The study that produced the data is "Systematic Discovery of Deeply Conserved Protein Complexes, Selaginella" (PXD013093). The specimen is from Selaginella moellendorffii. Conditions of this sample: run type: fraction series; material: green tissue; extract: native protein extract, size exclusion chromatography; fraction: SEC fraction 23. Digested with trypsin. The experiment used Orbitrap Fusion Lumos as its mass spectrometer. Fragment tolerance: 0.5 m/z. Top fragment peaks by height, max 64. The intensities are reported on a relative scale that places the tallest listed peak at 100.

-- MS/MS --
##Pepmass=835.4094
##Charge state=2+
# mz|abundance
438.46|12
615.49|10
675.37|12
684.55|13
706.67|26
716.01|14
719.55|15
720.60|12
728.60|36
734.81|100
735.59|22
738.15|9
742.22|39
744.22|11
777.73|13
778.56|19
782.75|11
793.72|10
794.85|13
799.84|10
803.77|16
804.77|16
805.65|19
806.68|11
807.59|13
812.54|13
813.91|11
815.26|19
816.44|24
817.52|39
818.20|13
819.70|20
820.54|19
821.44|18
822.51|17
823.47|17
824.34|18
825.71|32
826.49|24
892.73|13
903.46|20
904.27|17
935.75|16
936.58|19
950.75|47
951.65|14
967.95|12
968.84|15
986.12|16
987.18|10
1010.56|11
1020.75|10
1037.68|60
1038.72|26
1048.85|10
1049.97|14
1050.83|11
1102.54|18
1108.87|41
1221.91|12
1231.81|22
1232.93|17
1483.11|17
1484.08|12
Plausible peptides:
- TISM(+15.99)LASPNATASDFK, 90%
PTMs: oxidation on M4
Chemical formula: C71H116N18O26S
Calculated monoisotopic mass: 1668.8029 Da
Error: +0.8 ppm
Bonds covered: 6 of 15
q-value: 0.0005
Observed mass: 1668.804 Da
Stretches of unproven order: T1-I2, S3-M4, N9-K16
Annotation: 1037.68 y10 | 950.75 y9 | 1108.87 y11 | 817.52 b8 | 728.60 y14^2 | 1038.72 y10+i | 951.65 y9+i | 1221.91 y12 | 615.49 b6-H2O